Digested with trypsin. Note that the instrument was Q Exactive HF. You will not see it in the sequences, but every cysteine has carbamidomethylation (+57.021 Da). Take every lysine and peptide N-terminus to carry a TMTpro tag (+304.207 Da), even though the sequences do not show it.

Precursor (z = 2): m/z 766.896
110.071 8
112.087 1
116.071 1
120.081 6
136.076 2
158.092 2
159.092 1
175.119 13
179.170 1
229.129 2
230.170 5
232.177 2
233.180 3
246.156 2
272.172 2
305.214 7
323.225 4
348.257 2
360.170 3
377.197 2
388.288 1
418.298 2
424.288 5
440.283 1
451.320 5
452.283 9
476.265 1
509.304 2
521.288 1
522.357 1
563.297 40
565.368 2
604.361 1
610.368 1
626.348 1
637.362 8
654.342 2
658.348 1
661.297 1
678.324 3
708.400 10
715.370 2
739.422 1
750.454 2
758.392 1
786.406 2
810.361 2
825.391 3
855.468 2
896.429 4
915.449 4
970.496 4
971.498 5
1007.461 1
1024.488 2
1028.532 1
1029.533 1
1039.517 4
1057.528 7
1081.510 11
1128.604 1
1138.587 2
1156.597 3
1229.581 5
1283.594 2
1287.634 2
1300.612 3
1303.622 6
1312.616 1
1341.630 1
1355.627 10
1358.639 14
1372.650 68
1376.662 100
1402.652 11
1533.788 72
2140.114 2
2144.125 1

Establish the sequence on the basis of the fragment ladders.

Charge 2+ and m/z 766.896 put the neutral mass of the precursor at 1531.777 Da.

y series (read from the C-terminus; start 19.018, water plus a proton):
y1 175.119: +156.101 = R
y2 246.156: +71.037 = A
y3 377.197: +131.041 = M
y4 476.265: +99.068 = V
y5 563.297: +87.032 = S
y6 678.324: +115.027 = D
y7 825.391: +147.067 = F
y8 896.429: +71.038 = A
y9 1024.488: +128.059 = Q
y10 1081.510: +57.022 = G
Spacing between the final y ion and MH+: 451.27 = F with the terminal +304.21

b ions read from the N-terminal end; the starting point is a proton (1.007):
b1 452.283: +451.276 = F with the terminal +304.21
b2 509.304: +57.021 = G
b3 637.362: +128.058 = Q
b4 708.400: +71.038 = A
b5 855.468: +147.068 = F
b6 970.496: +115.028 = D
b7 1057.528: +87.032 = S
b8 1156.597: +99.069 = V
b9 1287.634: +131.037 = M
Whole peptide (MH+, less water) minus the last b ion: 227.14 = a gap that could be A + R, or L/I + N, or Q + V

The matched sequence, FGQAFDSVMAR, has a theoretical mass of 1531.778 Da.

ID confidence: 99%
Fragment assignments: 112.087: immonium R-NH3; 120.081: immonium F; 158.092: y1-NH3; 175.119: y1; 229.129: y2-NH3; 246.156: y2; 305.214: whole tag; 360.170: y3-NH3; 377.197: y3; 424.288: a1; 452.283: b1; 476.265: y4; 509.304: b2; 563.297: y5; 637.362: b3; 661.297: y6-NH3; 678.324: y6; 708.400: b4; 825.391: y7; 855.468: b5; 896.429: y8; 970.496: b6; 1007.461: y9-NH3; 1024.488: y9; 1029.533: a7; 1039.517: b7-H2O; 1057.528: b7; 1081.510: y10; 1128.604: a8; 1138.587: b8-H2O; 1156.597: b8; 1287.634: b9